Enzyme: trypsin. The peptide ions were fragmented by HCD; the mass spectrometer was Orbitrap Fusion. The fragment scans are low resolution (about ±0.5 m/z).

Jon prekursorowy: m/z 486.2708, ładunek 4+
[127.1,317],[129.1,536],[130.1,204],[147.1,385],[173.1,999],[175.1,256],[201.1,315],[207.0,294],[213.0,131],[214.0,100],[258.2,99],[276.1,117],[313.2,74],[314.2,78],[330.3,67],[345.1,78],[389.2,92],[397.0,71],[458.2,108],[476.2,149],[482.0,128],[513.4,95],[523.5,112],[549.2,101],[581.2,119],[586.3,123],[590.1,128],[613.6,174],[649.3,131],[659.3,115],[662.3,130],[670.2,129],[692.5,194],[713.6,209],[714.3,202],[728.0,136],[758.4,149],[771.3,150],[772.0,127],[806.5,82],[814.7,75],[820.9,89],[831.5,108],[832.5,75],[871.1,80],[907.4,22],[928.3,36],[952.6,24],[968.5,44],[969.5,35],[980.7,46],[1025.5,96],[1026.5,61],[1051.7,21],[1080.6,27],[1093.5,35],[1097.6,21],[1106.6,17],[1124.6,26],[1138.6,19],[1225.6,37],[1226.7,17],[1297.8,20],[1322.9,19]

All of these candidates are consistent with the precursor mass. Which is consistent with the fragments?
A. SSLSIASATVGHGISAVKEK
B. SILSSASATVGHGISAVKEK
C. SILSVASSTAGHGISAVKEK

Option B.

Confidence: very strong
Ion assignments: 173.1 [a2], 129.1 [y1-H2O], 147.1 [y1], 201.1 [b2], 692.5 [y14(2+)], 613.6 [y12(2+)], 771.3 [y16(2+)], 728.0 [y15(2+)], 649.3 [y13(2+)], 482.0 [precursor-H2O(4+)], 276.1 [y2], 831.5 [y8], 258.2 [y2-H2O], 1025.5 [y10], 513.4 [y10(2+)], 314.2 [b3], 832.5 [y8 iso1], 1026.5 [y10 iso1], 968.5 [y9], 1225.6 [y12], 928.3 [y19(2+)], 1093.5 [b12-H2O], 1124.6 [y11], 1226.7 [y12 iso1]